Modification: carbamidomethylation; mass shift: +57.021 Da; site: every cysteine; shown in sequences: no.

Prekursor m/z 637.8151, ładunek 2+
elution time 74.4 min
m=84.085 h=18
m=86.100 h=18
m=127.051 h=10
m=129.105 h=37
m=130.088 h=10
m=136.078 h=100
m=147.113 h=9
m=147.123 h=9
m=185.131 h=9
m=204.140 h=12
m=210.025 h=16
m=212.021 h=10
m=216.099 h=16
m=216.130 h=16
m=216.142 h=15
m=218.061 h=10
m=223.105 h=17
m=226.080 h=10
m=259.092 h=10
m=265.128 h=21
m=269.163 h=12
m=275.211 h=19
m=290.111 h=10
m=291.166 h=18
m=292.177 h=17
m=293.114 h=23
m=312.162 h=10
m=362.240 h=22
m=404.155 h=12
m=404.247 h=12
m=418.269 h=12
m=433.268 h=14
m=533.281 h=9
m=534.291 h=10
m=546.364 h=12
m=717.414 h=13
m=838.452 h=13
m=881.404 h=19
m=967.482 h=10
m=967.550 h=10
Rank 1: GSYEEYLASKK (confidence 0.99)
Modified residues: none
Chemical formula: C57H87N13O20
Precursor mass error: -2.7 ppm
Matched intensity: 31%
Backbone bonds with an ion: 5 of 10
Order not shown by the fragments: G1-E4, E5-Y6, L7-A8
Ion assignments:
m=84.085 h=18 ?
m=86.100 h=18 ?
m=127.051 h=10 b2-H2O
m=129.105 h=37 ?
m=130.088 h=10 y1-NH3
m=136.078 h=100 imm Y
m=147.113 h=9 y1
m=147.123 h=9 ?
m=185.131 h=9 ?
m=204.140 h=12 ?
m=210.025 h=16 ?
m=212.021 h=10 ?
m=216.099 h=16 ?
m=216.130 h=16 ?
m=216.142 h=15 ?
m=218.061 h=10 ?
m=223.105 h=17 ?
m=226.080 h=10 ?
m=259.092 h=10 ?
m=265.128 h=21 ?
m=269.163 h=12 ?
m=275.211 h=19 y2
m=290.111 h=10 b3-H2O
m=291.166 h=18 ?
m=292.177 h=17 ?
m=293.114 h=23 ?
m=312.162 h=10 ?
m=362.240 h=22 y3
m=404.155 h=12 ?
m=404.247 h=12 ?
m=418.269 h=12 ?
m=433.268 h=14 ?
m=533.281 h=9 ?
m=534.291 h=10 ?
m=546.364 h=12 y5
m=717.414 h=13 ?
m=838.452 h=13 y7
m=881.404 h=19 ?
m=967.482 h=10 ?
m=967.550 h=10 ?

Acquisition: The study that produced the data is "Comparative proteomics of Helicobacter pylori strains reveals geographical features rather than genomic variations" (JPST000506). Sample conditions: organism: Helicobacter pylori. The digest was prepared with trypsin.